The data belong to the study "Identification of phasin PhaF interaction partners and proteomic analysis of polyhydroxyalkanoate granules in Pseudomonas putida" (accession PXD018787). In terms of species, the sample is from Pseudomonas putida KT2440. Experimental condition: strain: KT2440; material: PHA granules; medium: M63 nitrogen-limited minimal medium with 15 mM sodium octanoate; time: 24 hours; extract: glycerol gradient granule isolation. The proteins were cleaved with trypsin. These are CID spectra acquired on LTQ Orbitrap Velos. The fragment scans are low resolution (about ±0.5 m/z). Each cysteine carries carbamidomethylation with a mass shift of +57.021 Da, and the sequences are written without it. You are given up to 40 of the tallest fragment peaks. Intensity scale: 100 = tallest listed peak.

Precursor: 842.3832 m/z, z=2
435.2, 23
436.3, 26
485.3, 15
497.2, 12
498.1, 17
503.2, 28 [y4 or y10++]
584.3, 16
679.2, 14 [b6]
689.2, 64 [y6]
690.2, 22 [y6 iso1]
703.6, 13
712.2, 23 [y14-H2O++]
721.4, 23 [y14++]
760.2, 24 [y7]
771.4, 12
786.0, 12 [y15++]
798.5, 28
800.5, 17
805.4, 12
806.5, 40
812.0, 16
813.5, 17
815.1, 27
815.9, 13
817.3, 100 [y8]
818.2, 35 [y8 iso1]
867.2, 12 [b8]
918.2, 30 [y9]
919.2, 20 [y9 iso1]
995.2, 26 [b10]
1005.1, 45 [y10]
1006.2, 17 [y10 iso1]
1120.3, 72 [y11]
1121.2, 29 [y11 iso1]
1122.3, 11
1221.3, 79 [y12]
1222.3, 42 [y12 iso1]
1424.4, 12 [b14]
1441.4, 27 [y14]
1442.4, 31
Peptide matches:
#1 IEGYTDSTGAGEENLK (0.99)
Mods: none | Molecular formula: C70H110N18O30 | Calculated mass: 1682.7635 Da | Mass error: -6.9 ppm | Share of listed intensity explained: 69% | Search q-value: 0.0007 | Taxon: Pseudomonas putida | Observed mass: 1682.752 Da | Residues whose order the peaks leave open: G3-Y4, G11-N14, L15-K16